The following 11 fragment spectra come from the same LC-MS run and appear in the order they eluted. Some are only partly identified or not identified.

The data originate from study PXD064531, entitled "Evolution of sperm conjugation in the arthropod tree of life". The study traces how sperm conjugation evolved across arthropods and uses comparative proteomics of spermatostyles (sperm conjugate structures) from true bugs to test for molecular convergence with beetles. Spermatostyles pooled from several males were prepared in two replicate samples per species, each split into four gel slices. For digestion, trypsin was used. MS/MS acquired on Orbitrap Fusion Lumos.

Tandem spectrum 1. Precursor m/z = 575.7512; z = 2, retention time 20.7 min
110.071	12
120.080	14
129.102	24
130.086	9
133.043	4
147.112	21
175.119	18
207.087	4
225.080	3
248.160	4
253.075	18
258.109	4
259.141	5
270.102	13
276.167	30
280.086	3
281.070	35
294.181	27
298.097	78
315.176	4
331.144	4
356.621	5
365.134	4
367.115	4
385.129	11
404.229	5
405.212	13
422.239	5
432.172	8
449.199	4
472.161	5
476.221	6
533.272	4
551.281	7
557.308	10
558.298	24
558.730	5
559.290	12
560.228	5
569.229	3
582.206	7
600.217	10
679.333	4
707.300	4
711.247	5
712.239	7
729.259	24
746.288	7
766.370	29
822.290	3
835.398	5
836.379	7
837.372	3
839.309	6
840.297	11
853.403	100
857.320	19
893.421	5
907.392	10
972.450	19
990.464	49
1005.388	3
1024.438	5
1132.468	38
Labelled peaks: {"y7": 853.40, "b2": 298.10, "y8": 990.46, "y6": 766.37, "y2": 294.18, "b6": 729.26, "y1-18": 129.10, "y1": 147.11, "b7": 857.32, "y8-18": 972.45, "imm(F)": 120.08, "a2": 270.10, "y3-17": 405.21, "imm(H)": 110.07, "b7-17": 840.30, "b3": 385.13, "b5": 600.22, "y1-17": 130.09, "int. SSQE": 432.17, "y7-17": 836.38, "y4": 551.28, "b6-17": 712.24, "b5-18": 582.21, "b7-18": 839.31, "y3-18": 404.23, "y3": 422.24, "b4": 472.16, "y7-18": 835.40, "b6-18": 711.25, "b6-17(2+)": 356.62, "y4-18": 533.27, "b6(2+)": 365.13, "a1": 133.04, "int. QE": 258.11, "b3-18": 367.12, "y5": 679.33, "b2-18": 280.09}
What it could be:
1. C[Carbamidomethyl]HSSQEQFK | confident
Calculated mass: 1149.4873 Da | Precursor error: +0.5 ppm

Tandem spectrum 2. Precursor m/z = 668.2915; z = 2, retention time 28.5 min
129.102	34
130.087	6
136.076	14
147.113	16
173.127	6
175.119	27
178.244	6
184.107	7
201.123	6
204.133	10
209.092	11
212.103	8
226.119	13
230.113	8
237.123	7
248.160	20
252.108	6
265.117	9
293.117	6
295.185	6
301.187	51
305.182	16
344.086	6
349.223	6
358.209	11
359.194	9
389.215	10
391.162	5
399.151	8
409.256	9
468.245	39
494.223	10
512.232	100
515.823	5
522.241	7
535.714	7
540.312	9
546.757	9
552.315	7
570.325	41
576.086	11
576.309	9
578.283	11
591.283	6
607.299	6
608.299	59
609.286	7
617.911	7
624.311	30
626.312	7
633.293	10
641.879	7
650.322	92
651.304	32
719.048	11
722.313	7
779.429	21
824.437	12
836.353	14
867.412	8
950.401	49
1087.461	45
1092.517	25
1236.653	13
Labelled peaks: {"y8": 950.40, "y9": 1087.46, "y1": 175.12, "y7": 836.35, "y6": 722.31}
What it could be:
1. FTHNNMEEASR | probable
Calculated mass: 1334.5673 Da | Precursor error: +0.8 ppm

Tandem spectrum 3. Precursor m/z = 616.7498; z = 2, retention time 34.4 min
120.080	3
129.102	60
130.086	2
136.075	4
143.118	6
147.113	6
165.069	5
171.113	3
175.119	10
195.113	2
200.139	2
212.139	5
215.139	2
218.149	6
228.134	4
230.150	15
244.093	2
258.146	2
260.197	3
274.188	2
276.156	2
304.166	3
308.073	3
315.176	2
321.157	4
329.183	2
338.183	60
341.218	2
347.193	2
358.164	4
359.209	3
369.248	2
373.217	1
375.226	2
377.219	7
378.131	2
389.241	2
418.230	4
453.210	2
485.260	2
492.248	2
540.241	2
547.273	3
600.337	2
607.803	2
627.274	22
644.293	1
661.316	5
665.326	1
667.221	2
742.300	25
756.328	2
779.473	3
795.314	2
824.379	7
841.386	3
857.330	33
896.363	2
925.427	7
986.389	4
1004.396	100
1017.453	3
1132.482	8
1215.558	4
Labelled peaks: {"y1-18": 129.10, "y7": 824.38, "y8": 925.43, "y1": 147.11, "y2": 218.15, "y6": 661.32, "imm(Y)": 136.08, "y4": 418.23, "b2": 308.07, "y5": 547.27, "y1-17": 130.09, "y2-18": 200.14, "y3": 347.19, "y3-18": 329.18, "y6-17": 644.29}
What it could be:
1. M[Oxidation]C[Carbamidomethyl]TYNEAEAK | probable
Calculated mass: 1231.4849 Da | Precursor error: +0.1 ppm
Likely co-fragmented peptide: TKFDDSSDYR [z=2] - y1 175.12, b2 230.15, y2 338.18, b3 377.22, y3 453.21, b4 492.25, y4 540.24, y5 627.27, y6 742.30, y7 857.33, b8 896.36, y8 1004.40

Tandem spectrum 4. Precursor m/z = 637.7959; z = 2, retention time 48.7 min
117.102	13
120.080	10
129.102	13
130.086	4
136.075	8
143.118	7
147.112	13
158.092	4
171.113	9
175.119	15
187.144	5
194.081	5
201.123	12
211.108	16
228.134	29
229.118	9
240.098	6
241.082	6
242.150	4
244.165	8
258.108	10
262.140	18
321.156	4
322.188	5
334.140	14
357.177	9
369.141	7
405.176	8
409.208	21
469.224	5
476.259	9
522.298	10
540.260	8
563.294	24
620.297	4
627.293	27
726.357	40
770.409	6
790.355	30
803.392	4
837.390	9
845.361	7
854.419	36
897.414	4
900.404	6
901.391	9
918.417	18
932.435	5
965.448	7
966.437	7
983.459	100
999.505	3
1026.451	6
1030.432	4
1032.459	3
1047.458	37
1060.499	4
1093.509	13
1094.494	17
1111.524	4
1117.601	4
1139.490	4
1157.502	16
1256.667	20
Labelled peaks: {"y8-64": 983.46, "y6-64": 726.36, "y8": 1047.46, "y7-64": 854.42, "y6": 790.36, "b2": 228.13, "y5": 627.29, "y5-64": 563.29, "y7": 918.42, "b2-17": 211.11, "y9-18": 1157.50, "y1": 175.12, "imm(F)": 120.08, "y7-17": 901.39, "b3": 357.18, "y4-64": 476.26, "y4": 540.26, "imm(Y)": 136.08, "y7-18": 900.40, "y2": 322.19, "y3": 469.22, "y9-64": 1111.52, "y1-17": 158.09, "y8-17": 1030.43}
What it could be:
1. VQEQYSAM[Oxidation]FR | confident
Calculated mass: 1273.5761 Da | Precursor error: +0.9 ppm

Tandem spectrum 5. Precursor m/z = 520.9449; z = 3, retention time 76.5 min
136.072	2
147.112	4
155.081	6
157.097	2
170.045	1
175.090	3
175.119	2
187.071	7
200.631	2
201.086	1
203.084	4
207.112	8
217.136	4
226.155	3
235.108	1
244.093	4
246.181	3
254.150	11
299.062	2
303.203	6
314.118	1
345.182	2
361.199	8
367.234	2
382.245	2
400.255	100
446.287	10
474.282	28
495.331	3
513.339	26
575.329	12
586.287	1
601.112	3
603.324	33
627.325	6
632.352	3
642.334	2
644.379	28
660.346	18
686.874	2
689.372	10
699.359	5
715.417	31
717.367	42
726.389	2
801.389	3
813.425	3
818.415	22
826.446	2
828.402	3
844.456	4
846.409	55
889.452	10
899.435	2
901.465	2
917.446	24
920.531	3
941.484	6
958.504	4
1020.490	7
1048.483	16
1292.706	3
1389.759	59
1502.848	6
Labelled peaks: {"y4": 400.26, "b8": 846.41, "b7": 717.37, "b5": 603.32, "y7": 715.42, "b4": 474.28, "y6": 644.38, "y5": 513.34, "b9": 917.45, "a8": 818.42, "b6": 660.35, "b10": 1048.48, "a5": 575.33, "int. PGV": 254.15, "a7": 689.37, "a4": 446.29, "a9": 889.45, "b3": 361.20, "int. EG": 187.07, "a10": 1020.49, "int. PG": 155.08, "y10-17": 941.48, "y3": 303.20, "b7-18": 699.36, "y8": 844.46, "y1": 147.11, "y10": 958.50, "int. AM": 203.08, "int. EGG": 244.09, "b8-18": 828.40, "int. AM-28": 175.09, "y2": 246.18, "a6": 632.35, "y4-18": 382.25, "b6-18": 642.33, "y4(2+)": 200.63, "int. GV": 157.10, "y8-18": 826.45, "b9-18": 899.44, "int. IPGV": 367.23, "int. EA": 201.09}
What it could be:
1. RFGLEGGEAMIPGVK | confident
Calculated mass: 1559.8130 Da | Precursor error: -0.1 ppm

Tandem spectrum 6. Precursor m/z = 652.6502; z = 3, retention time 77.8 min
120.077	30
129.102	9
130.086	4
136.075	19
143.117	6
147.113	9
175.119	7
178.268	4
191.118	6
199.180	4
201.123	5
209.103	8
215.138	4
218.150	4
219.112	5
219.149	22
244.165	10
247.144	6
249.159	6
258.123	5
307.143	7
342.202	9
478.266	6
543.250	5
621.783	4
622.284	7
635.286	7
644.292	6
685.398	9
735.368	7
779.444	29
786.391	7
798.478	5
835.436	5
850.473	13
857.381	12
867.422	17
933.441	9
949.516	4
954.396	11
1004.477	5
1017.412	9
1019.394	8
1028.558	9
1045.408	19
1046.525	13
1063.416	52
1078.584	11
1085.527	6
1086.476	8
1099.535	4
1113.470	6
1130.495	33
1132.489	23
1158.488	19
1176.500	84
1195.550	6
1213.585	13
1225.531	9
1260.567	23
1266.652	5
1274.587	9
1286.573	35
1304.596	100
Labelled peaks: {"a2": 219.15, "imm(Y)": 136.08, "y7": 867.42, "y1": 147.11, "y1-18": 129.10, "b2": 247.14, "y4": 478.27, "y8": 1004.48, "y2-17": 201.12, "y2": 218.15, "y1-17": 130.09}
What it could be:
1. FVLSQMM[Oxidation]VHPEYPYAK | possible
2. FVLSQM[Oxidation]MVHPEYPYAK | possible

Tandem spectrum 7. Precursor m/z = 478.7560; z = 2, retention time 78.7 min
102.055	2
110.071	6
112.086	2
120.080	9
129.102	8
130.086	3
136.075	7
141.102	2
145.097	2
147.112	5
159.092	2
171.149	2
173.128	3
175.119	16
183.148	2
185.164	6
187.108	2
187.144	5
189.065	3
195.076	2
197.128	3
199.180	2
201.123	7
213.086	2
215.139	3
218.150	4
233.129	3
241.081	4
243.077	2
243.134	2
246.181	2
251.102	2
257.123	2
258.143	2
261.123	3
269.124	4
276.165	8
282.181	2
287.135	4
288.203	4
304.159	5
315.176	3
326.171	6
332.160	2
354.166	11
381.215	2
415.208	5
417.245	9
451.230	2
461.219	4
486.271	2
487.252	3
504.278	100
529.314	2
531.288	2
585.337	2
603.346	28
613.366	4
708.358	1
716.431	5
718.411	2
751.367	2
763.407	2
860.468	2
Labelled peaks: {"y4": 504.28, "y5": 603.35, "y1": 175.12, "b3": 354.17, "y3": 417.25, "int. SL": 201.12, "a3": 326.17, "y2": 304.16, "y6": 716.43, "y2-17": 287.14, "b2": 241.08, "int. SL-28": 173.13, "y4-17": 487.25, "int. EL-28": 215.14, "imm(E)": 102.06, "a2": 213.09, "y4-18": 486.27, "int. VS": 187.11, "int. EL": 243.13, "imm(R-17)": 112.09, "y5-18": 585.34}
What it could be:
1. [Gln->pyro-Glu]-QELVSLER | confident
Calculated mass: 955.4975 Da | Precursor error: -0.0 ppm

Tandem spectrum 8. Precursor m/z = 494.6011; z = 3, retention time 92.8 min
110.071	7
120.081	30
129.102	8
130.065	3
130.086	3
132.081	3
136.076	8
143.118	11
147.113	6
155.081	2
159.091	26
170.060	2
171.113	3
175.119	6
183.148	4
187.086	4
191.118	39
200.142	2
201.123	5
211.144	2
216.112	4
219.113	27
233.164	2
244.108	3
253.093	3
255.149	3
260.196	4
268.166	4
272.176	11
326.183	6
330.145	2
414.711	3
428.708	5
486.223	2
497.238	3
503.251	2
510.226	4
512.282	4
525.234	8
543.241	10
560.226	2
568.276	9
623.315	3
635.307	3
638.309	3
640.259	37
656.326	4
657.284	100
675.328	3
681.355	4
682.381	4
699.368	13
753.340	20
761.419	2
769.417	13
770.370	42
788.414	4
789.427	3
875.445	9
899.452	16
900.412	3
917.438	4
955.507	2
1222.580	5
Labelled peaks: {"imm(W)": 159.09, "y7": 769.42, "a2": 143.12, "y1-18": 129.10, "imm(H)": 110.07, "y1": 147.11, "b11": 1222.58, "y6": 682.38, "y2": 260.20, "y4": 512.28, "b2": 171.11, "y1-17": 130.09, "y8": 955.51}
What it could be:
1. GLWIGWSGLHDLK | probable
Calculated mass: 1480.7827 Da | Precursor error: -0.8 ppm

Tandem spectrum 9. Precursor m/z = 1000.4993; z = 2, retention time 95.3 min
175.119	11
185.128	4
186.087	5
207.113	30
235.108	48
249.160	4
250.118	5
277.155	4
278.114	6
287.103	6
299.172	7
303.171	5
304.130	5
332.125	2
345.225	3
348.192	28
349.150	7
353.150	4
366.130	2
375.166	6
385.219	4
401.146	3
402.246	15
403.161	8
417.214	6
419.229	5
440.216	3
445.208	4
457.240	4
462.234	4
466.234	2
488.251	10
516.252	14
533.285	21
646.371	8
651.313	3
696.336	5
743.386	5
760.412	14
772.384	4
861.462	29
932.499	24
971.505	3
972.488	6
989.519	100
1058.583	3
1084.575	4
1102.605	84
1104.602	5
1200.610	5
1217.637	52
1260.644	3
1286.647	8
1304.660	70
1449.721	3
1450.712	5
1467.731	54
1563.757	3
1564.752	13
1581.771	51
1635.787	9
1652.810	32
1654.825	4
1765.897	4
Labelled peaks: {"y10": 989.52, "y11": 1102.61, "y13": 1304.66, "y12": 1217.64, "y15": 1581.77, "b2": 235.11, "y16": 1652.81, "a2": 207.11, "y8": 861.46, "b3": 348.19, "y9": 932.50, "y5": 533.29, "y4": 402.25, "y7": 760.41, "y15-17": 1564.75, "y1": 175.12, "y16-17": 1635.79, "y13-18": 1286.65, "y6": 646.37, "int. LAN": 299.17, "int. ANY": 349.15, "y10-17": 972.49, "int. NY": 278.11, "y7-17": 743.39, "int. AN": 186.09, "b6": 696.34, "b4": 419.23, "int. NY-28": 250.12, "y12-17": 1200.61, "y17": 1765.90, "int. YLAN": 462.23, "y4-17": 385.22, "int. YL-28": 249.16, "int. YL": 277.16, "int. LA": 185.13, "y3": 345.23, "y10-18": 971.51, "y15-18": 1563.76, "int. YSD": 366.13}
What it could be:
1. AYLANYSDLGATNIMGGLR | confident
Calculated mass: 1998.9833 Da | Precursor error: +0.4 ppm

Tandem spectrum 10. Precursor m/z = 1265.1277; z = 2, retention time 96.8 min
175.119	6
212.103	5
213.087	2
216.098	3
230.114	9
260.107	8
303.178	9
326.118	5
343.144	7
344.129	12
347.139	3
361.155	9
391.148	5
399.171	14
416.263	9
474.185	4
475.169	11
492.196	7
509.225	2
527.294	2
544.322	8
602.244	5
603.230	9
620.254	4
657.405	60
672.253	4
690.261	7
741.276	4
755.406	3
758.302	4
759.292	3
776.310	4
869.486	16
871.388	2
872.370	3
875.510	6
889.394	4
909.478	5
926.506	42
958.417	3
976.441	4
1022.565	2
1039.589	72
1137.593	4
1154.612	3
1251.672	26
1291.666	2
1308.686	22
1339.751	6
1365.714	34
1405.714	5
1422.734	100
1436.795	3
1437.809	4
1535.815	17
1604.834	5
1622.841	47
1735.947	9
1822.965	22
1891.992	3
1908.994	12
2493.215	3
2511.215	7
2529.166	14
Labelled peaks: {"y15": 1422.73, "y10": 1039.59, "y6": 657.41, "y17": 1622.84, "y9": 926.51, "y14": 1365.71, "y12": 1251.67, "y13": 1308.69, "y19": 1822.97, "y16": 1535.82, "y8": 869.49, "b3-17": 344.13, "b4-17": 475.17, "y18": 1735.95, "b5-17": 603.23, "b3": 361.16, "y4": 416.26, "b2": 230.11, "y3": 303.18, "int. MQ": 260.11, "y5": 544.32, "b3-18": 343.14, "b4": 492.20, "b6-17": 690.26, "y1": 175.12, "b2-18": 212.10, "y15-17": 1405.71, "int. MMQ": 391.15, "y17-18": 1604.83, "y9-17": 909.48, "b5-18": 602.24, "b7-18": 776.31, "b8-18": 889.39, "b5": 620.25, "b4-18": 474.19, "y11-17": 1137.59, "y7-17": 755.41, "y20-18": 1891.99, "y11": 1154.61, "int. QS": 216.10, "int. MQS": 347.14, "b2-17": 213.09, "y5-17": 527.29, "y13-17": 1291.67, "y10-17": 1022.57}
What it could be:
1. QTMMQSSISLGGGPDLGPDLQLGAR | confident
Calculated mass: 2528.2363 Da | Precursor error: +1.8 ppm

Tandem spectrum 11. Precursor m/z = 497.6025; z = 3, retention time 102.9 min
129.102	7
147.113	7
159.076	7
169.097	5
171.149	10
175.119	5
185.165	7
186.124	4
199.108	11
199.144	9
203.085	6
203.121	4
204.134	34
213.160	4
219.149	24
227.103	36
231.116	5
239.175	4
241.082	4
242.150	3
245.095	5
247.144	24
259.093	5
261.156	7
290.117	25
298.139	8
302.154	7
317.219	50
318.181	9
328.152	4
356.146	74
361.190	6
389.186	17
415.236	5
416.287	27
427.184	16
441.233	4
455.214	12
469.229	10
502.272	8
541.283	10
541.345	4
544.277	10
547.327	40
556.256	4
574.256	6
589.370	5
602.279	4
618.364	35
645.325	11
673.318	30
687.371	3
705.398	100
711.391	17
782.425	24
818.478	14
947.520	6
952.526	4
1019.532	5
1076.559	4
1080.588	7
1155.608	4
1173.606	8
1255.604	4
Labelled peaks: {"y7": 705.40, "int. PEE": 356.15, "y3": 317.22, "y5": 547.33, "int. PE": 227.10, "y6": 618.36, "y2": 204.13, "b6": 673.32, "y4": 416.29, "int. SAM": 290.12, "a2": 219.15, "b2": 247.14, "int. SAMV": 389.19, "int. APEE": 427.18, "y8": 818.48, "a6": 645.33, "int. PE-28": 199.11, "int. PEEI": 469.23, "b5": 544.28, "b3": 318.18, "int. APE": 298.14, "int. AMV": 302.15, "y1": 147.11, "int. SA": 159.08, "int. VL-28": 185.17, "y1-18": 129.10, "y9": 947.52, "int. AM": 203.09, "int. EE": 259.09, "int. AP": 169.10, "int. MV": 231.12, "b4": 415.24, "y2-18": 186.12, "int. MV-28": 203.12, "y11-18": 1155.61, "int. EE-18": 241.08, "y10": 1076.56, "int. VL": 213.16}
What it could be:
1. VFAPEEISAMVLGK | confident
Calculated mass: 1489.7851 Da | Precursor error: +0.4 ppm